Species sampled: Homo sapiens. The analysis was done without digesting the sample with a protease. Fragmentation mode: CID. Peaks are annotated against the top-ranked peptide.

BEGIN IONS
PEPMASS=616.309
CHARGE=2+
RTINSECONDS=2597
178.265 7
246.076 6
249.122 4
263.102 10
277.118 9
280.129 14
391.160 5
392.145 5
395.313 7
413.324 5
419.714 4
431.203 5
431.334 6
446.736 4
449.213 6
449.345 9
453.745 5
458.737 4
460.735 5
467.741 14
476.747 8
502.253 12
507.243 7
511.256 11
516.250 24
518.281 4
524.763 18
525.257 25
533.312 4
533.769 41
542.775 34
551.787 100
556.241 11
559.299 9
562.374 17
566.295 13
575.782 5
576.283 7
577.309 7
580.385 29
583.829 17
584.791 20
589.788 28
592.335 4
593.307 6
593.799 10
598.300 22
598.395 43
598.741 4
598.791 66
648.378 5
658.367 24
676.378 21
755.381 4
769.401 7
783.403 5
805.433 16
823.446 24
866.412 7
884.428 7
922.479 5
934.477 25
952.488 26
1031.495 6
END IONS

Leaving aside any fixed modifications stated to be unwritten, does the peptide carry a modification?
No modifications to list.

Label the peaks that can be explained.
- 249.122: internal FE-CO
- 263.102: y2-NH3
- 277.118: internal FE
- 280.129: y2
- 391.160: y3-H2O
- 392.145: y3-NH3
- 431.203: b3-H2O
- 449.213: b3
- 467.741: b7-H2O²⁺
- 476.747: b7²⁺
- 524.763: b8-H2O²⁺
- 525.257: b8-NH3²⁺
- 533.769: b8²⁺
- 551.787: y8²⁺
- 556.241: y4
- 559.299: b4-H2O
- 577.309: b4
- 648.378: a5
- 658.367: b5-H2O
- 676.378: b5
- 783.403: y6
- 805.433: b6-H2O
- 823.446: b6
- 922.479: y7-NH3
- 934.477: b7-H2O
- 952.488: b7

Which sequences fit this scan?
EYRKVFENF
How sure: 99%

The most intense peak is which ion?
m/z 551.787 = y8²⁺; the last 8 residues (YRKVFENF), charge 2+.

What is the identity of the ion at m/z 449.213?
At m/z 449.213 the ion is b3, which denotes the first 3 residues (EYR), charge 1+.

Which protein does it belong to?
Insulin-like growth factor 1 receptor (IGF1R, P08069), residues 717 to 725.